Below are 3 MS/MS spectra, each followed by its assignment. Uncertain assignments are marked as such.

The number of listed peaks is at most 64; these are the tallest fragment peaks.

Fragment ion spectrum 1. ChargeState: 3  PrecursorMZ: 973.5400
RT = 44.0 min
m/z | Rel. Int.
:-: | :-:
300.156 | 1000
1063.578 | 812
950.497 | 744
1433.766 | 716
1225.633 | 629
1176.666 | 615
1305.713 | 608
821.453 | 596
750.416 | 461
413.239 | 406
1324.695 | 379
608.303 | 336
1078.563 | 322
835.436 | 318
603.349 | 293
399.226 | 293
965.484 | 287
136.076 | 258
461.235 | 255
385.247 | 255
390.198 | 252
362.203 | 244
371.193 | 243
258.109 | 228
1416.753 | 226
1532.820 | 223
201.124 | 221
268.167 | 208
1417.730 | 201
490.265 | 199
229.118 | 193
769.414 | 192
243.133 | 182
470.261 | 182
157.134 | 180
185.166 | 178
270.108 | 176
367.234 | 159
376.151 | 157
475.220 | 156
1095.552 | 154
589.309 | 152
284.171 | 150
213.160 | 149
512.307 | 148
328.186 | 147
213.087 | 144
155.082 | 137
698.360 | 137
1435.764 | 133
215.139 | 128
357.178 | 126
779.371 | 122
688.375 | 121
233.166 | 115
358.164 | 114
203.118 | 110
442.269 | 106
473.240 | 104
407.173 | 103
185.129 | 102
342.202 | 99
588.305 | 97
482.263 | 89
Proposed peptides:
1. REALENVLVPYSLKENVALLESVGFK at M+1 0.60
2. VALVARDIQGNQLYFVAVGALNVGKM(+15.99)R 0.10
3. none of these 0.30
Annotation, taking the likeliest candidate:
390.198: y7²⁺
482.263: y9²⁺
1176.666: y11
1305.713: y12
1433.766: y13
357.178: b3
470.261: b4
300.156: b5²⁺
1416.753: y13-NH3
1225.633: b22-H2O²⁺
442.269: a4
461.235: internal PYSL
136.076: immonium Y

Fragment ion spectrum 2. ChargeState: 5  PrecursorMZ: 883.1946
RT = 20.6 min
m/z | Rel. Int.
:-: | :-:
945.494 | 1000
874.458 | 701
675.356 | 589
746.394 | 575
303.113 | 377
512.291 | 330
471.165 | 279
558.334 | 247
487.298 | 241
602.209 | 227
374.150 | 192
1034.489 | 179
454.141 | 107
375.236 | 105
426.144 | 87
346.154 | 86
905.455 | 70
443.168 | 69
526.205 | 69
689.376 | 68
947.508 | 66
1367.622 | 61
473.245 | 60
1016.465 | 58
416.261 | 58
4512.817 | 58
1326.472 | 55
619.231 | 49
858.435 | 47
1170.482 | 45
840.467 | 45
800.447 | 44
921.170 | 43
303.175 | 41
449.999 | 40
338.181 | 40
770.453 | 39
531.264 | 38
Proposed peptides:
1. MGNANMIDSMIHDGLWDAFNDYHM(+15.99)GITADNVAQAYHISR at M+1 0.30
2. MGNANMIDSM(+15.99)IHDGLWDAFNDYHMGITADNVAQAYHISR at M+1 0.25
3. none of these 0.45
Annotation, taking the likeliest candidate:
375.236: y3
512.291: y4
675.356: y5
338.181: y5²⁺
746.394: y6
874.458: y7
945.494: y8
473.245: y8²⁺
303.113: b3
374.150: b4
619.231: b6
471.165: b5-NH3
602.209: b6-NH3
346.154: a4

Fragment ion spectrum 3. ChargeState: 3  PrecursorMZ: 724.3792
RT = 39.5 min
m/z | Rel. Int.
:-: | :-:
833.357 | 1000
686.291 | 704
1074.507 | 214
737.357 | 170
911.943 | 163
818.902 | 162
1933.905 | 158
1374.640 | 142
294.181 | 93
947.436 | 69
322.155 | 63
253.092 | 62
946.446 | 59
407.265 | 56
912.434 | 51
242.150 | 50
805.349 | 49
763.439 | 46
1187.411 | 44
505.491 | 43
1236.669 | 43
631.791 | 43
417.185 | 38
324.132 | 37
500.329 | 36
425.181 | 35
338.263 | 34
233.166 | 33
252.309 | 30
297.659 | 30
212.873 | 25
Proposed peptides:
1. EFIDGGYNIDVSLVLSVTTK at M+1 0.25
2. TNYHFDKLKDLLNHHFK at M+1 0.20
3. EFIDGGYN(+0.98)IDVSLVLSVTTK 0.15
4. none of these 0.40
Annotation, taking the likeliest candidate: no ion series assigned

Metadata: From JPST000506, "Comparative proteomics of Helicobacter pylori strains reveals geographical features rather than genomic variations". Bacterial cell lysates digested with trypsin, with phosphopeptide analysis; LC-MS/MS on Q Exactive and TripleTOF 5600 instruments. Sample conditions: organism: Helicobacter pylori. The sample was digested using trypsin.